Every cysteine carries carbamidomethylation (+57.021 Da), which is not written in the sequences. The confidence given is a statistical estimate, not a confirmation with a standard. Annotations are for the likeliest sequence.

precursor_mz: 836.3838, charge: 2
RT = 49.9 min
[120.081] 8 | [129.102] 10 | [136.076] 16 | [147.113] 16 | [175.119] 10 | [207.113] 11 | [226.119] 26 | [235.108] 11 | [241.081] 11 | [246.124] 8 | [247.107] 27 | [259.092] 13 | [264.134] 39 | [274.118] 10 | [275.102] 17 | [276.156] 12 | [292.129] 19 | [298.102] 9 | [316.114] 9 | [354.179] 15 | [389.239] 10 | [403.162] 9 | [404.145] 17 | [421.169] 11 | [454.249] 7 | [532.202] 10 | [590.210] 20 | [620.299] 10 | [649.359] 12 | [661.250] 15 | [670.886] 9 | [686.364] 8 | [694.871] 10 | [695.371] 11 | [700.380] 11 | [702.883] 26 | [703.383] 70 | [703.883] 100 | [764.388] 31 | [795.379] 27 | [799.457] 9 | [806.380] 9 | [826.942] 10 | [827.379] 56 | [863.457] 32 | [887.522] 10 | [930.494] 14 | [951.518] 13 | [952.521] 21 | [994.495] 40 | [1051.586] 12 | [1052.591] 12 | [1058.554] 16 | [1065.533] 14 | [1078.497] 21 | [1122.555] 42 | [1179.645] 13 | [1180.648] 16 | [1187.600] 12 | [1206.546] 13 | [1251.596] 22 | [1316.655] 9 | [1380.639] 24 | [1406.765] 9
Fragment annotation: {"y1": 147.113, "y2": 276.156, "y3": 389.239, "y5": 649.359, "y6": 764.388, "y7": 863.457, "y8": 994.495, "y9": 1065.533, "y10": 1122.555, "y11": 1251.596, "y12": 1380.639, "b2": 292.129, "b3": 421.169, "y1-H2O": 129.102, "y7-CH4SO": 799.457, "y8-CH4SO": 930.494, "y10-CH4SO": 1058.554, "y11-CH4SO": 1187.600, "b2-H2O": 274.118, "b2-NH3": 275.102, "b3-H2O": 403.162, "b3-NH3": 404.145, "b4-H2O": 532.202, "b5-NH3": 590.210, "b6-NH3": 661.250, "a2": 264.134, "parent-H2O(2+)": 827.379, "internal EE-H2O": 241.081, "internal EE": 259.092, "internal EEG-H2O": 298.102, "internal EEG": 316.114, "imm(Y)": 136.076}
Best candidate: QYEEGAMVDM[Oxidation]LLEK [99%]
PTMs: oxidation on M10
Elemental formula: C71H114N16O26S2
Calculated mass: 1670.7532 Da
Cleavages seen: 11 of 13
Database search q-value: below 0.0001
Organism: Scophthalmus maximus
Neutral mass: 1670.753 Da
Apparently also in the isolation window: GDAQAYVELNELQGNTWQETSR (3+), giving y1 175.119, y5 620.299, y6 806.380, y9 1078.497, y10 1206.546

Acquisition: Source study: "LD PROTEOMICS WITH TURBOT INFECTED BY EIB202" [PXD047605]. Derived from Scophthalmus maximus. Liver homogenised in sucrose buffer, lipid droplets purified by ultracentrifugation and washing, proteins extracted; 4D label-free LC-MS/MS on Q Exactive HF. The sample: material: liver lipid droplets; time: 48 hours post-injection; treatment: PBS injection (control). Digestion was done with trypsin. Setup: Q Exactive HF, HCD.